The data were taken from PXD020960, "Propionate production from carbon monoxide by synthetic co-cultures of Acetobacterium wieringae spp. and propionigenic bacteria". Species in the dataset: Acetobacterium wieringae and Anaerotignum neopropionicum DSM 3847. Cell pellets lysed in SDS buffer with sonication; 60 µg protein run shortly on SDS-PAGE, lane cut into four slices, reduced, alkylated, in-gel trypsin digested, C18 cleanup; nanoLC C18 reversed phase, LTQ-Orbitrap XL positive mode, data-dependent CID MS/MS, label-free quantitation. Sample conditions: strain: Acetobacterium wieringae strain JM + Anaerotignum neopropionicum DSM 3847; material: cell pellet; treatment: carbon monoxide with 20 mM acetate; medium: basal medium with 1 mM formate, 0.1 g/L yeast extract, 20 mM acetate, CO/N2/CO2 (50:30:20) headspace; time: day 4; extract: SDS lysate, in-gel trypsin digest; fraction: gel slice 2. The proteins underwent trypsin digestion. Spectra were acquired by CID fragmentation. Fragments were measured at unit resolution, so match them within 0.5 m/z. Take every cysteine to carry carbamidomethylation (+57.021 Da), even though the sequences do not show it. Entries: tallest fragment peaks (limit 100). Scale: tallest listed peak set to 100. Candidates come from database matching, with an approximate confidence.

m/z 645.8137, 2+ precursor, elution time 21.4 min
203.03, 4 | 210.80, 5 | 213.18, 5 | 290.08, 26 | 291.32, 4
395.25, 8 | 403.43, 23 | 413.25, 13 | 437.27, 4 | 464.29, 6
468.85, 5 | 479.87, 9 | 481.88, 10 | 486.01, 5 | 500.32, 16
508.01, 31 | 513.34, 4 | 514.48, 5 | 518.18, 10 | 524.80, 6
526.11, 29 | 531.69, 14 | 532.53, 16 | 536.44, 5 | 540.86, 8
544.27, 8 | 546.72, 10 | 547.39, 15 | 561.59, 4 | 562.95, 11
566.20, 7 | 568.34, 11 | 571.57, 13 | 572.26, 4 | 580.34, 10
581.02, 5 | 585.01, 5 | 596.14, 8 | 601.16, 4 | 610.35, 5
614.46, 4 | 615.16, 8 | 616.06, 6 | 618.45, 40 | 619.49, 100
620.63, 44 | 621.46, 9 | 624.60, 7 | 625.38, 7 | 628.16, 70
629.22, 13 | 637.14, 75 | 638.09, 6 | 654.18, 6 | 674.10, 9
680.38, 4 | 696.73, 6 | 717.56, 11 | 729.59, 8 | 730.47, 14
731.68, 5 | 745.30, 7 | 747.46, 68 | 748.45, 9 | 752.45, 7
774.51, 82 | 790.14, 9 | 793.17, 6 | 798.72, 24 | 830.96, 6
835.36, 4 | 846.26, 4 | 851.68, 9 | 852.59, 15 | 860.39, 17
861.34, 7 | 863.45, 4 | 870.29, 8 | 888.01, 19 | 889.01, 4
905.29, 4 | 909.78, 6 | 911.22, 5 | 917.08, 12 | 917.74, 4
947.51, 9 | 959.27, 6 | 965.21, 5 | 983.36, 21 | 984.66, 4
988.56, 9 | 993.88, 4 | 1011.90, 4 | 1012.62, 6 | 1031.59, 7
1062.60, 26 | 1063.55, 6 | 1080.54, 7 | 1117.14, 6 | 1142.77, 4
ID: EVDSLQSEIDR
Match confidence: 99%
Also possible: nothing close
Calculated mass: 1289.6099 Da; Precursor error: +2.3 ppm; Bond coverage: 8 of 10; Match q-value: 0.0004; Protein match: Flagellin (hag, A0A136WFM5); Protein positions: 114-124; Protein's organism: Anaerotignum neopropionicum; Measured neutral mass: 1289.613 Da
Peak annotations: {"290.08": "y2", "403.43": "y3", "413.25": "b4-H2O", "532.53": "y4", "544.27": "b5", "619.49": "y5", "620.63": "y5 13C", "637.14": "p-H2O²⁺", "730.47": "y6-NH3", "747.46": "y6", "748.45": "y6 13C", "860.39": "y7", "861.34": "y7 13C", "947.51": "y8", "984.66": "b9-NH3", "1062.60": "y9", "1063.55": "y9 13C"}